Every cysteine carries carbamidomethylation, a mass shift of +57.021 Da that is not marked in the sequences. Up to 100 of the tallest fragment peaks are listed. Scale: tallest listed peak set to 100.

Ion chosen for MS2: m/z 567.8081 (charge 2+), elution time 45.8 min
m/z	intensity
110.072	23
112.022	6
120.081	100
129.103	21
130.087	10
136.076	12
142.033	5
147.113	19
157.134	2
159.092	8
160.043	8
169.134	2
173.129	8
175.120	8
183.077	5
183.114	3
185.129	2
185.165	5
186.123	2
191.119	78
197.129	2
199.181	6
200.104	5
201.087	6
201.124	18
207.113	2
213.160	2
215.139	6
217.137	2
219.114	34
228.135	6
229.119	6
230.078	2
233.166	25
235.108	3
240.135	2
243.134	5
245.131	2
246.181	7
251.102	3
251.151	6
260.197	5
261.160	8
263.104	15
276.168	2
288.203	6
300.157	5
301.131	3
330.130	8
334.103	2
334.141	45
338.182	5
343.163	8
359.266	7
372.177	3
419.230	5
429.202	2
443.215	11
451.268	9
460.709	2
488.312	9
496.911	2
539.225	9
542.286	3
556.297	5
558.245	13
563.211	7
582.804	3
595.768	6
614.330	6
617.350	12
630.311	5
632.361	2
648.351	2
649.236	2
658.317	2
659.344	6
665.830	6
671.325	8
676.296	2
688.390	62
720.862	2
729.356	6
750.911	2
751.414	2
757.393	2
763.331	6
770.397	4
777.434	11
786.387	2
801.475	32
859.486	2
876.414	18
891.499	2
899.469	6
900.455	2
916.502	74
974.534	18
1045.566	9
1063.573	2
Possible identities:
- AFDIAEELVK (confidence 0.99)
Modified residues: none
Molecular formula: C52H83N11O17
Share of listed intensity explained: 63%
Source protein: Methyl-CpG-binding domain protein 3 (MBD3, O95983)
Measured neutral mass: 1133.602 Da
Marked peaks: 147.113 -> y(1), 246.181 -> y(2), 359.266 -> y(3), 488.312 -> y(4), 617.350 -> y(5), 688.390 -> y(6), 801.475 -> y(7), 916.502 -> y(8), 1063.573 -> y(9), 219.114 -> b(2), 334.141 -> b(3), 129.103 -> y(1)-H2O, 130.087 -> y(1)-NH3, 899.469 -> y(8)-NH3, 1045.566 -> y(9)-H2O, 191.119 -> a(2), 157.134 -> IA-CO internal, 183.077 -> AE-H2O internal, 185.129 -> IA internal, 185.165 -> LV-CO internal, 201.087 -> AE internal, 201.124 -> DI-CO internal, 213.160 -> LV internal, 215.139 -> EL-CO internal, 229.119 -> DI internal, 235.108 -> FD-CO internal, 243.134 -> EL internal, 263.104 -> FD internal, 300.157 -> DIA internal, 330.130 -> AEE internal, 372.177 -> EEL internal, 429.202 -> DIAE internal, 443.215 -> IAEE internal, 120.081 -> imm F

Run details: The sample was taken from Homo sapiens. MS/MS fragmentation: HCD.